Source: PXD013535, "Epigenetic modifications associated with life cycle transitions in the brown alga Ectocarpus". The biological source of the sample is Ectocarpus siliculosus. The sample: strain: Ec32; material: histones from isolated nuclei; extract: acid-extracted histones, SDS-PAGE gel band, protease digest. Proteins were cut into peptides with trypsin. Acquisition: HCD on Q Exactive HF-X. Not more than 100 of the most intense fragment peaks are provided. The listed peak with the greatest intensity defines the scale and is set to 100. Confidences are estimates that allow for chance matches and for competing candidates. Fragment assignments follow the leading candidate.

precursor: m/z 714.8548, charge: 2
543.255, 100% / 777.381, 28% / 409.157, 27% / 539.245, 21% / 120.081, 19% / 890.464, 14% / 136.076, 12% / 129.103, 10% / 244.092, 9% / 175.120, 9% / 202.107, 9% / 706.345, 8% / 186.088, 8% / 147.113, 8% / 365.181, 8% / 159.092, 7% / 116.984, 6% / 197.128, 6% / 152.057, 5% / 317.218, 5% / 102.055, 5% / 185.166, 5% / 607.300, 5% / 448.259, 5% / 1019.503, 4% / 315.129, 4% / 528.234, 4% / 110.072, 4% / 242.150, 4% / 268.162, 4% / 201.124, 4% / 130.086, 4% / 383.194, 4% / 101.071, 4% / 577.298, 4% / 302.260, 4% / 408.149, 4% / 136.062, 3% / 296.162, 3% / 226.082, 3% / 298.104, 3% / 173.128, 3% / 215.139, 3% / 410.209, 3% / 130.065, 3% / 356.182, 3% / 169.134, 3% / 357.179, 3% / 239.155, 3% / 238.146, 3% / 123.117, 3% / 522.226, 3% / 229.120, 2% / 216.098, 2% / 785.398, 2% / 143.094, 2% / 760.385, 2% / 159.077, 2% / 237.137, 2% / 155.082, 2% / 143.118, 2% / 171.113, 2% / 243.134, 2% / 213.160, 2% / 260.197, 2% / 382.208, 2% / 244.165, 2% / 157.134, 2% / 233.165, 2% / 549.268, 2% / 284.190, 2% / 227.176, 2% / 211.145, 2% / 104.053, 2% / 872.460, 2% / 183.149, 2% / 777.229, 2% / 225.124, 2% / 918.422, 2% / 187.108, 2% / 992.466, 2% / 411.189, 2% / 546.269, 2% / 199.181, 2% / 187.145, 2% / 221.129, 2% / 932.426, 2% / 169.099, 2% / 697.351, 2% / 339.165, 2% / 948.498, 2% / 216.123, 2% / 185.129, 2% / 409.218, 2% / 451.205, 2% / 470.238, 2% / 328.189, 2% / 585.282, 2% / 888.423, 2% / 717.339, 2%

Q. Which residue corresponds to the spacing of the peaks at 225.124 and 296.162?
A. The residue mass of alanine (A) is 71.037, which matches the gap of 71.038.

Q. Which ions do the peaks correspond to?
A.
- y1, 147.113
- y2, 260.197
- y3, 317.218
- y4, 448.259
- y5, 577.298
- y6, 706.345
- y7, 777.381
- y8, 890.464
- y9, 1019.503
- b2, 225.124
- b3, 296.162
- b5, 539.245
- y1-H2O, 129.103
- y1-NH3, 130.086
- y8-H2O, 872.460
- a2, 197.128
- a3, 268.162
- ANE internal, 315.129
- NEI-H2O internal, 339.165
- NEI internal, 357.179
- imm(Q), 101.071
- imm(E), 102.055
- imm(M), 104.053

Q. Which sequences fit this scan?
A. (pyro)-QLANEIAEEMGLK - 99%

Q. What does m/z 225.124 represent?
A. m/z 225.124 is labelled b2, which refers to the first 2 residues (QL), charge 1+.